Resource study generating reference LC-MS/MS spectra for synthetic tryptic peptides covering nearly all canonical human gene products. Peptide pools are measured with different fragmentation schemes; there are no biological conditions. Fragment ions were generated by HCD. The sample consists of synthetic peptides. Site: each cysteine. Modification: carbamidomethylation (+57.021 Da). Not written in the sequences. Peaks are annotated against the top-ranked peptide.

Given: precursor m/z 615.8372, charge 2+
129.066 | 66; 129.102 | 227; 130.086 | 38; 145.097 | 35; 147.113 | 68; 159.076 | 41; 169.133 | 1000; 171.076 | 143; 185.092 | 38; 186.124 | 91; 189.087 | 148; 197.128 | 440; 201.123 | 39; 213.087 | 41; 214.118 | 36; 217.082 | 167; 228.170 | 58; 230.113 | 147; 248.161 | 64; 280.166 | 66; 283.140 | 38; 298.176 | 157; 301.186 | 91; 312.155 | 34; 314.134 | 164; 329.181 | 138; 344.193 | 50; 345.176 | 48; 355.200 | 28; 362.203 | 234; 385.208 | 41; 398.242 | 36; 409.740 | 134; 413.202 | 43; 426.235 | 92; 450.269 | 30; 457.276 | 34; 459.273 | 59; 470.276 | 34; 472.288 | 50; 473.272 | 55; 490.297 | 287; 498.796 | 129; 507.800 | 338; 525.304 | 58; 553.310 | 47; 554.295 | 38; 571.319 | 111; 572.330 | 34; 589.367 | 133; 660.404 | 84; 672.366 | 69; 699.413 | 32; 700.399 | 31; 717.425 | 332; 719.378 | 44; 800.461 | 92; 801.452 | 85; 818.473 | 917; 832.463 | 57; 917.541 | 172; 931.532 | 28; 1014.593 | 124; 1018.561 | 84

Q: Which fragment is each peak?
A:
ion	m/z
y1 +K	147.113
y2 +T	248.161
y3 +N	362.203
y4 +K	490.297
y5 +V	589.367
y6 +A	660.404
y7 +G	717.425
y8 +T	818.473
y8++	409.740
y9 +V	917.541
y9++	459.273
y10 +P	1014.593
y10++	507.800
b2 +TD	217.082
b3 +P	314.134
b4 +V	413.202
y1-H2O	129.102
y1-NH3	130.086
y3-H2O	344.193
y3-NH3	345.176
y4-H2O	472.288
y4-NH3	473.272
y7-H2O	699.413
y7-NH3	700.399
y8-H2O	800.461
y8-NH3	801.452
y9-H2O++	450.269
y10-H2O++	498.796
b9-H2O++	426.235
a2	189.087
a4	385.208
GA internal	129.066
TG internal	159.076
PV-CO internal	169.133
DP-CO internal	185.092
PV internal	197.128
VT internal	201.123
DP internal	213.087
VK internal	228.170
TGA internal	230.113
PVT-H2O internal	280.166
PVT internal	298.176
DPV internal	312.155
VTGA internal	329.181
PVTG internal	355.200
PVTGAV internal	525.304

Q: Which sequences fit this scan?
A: TDPVTGAVKNTK [very high, 99%]